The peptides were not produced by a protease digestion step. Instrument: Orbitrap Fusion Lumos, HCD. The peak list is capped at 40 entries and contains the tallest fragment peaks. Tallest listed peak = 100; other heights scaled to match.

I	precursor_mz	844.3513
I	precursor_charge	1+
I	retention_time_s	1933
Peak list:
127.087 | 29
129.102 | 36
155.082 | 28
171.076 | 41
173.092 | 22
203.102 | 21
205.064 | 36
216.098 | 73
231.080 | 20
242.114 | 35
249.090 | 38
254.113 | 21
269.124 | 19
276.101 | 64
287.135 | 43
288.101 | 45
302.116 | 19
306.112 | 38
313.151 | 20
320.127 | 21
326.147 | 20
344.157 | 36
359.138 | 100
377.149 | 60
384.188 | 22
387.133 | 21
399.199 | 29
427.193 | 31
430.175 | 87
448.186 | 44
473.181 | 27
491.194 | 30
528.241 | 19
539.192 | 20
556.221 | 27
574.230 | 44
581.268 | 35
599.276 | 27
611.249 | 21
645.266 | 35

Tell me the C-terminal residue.
Tyrosine [Y].

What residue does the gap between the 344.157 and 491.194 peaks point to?
That is a gap of 147.037, so it matches methionine (M) with oxidation (residue mass 147.035).

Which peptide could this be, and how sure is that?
{"SQAGM[Oxidation]TAY": "very high"}

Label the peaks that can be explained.
b2 (216.098) | b3 (287.135) | b4 (344.157) | b5 (491.194) | y6-H2O (611.249) | b4-H2O (326.147) | b5-CH4SO (427.193) | b5-H2O (473.181) | b6-CH4SO (528.241) | b6-H2O (574.230) | b7-CH4SO (599.276) | b7-H2O (645.266) | int. AGM[Oxidation] (276.101) | int. GM[Oxidation]T-H2O (288.101) | int. M[Oxidation]TA-H2O (302.116) | int. GM[Oxidation]T (306.112) | int. M[Oxidation]TA (320.127) | int. AGM[Oxidation]T (377.149)

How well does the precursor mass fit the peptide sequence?
The m/z should be 844.3505 in theory, so the error is +0.9 ppm.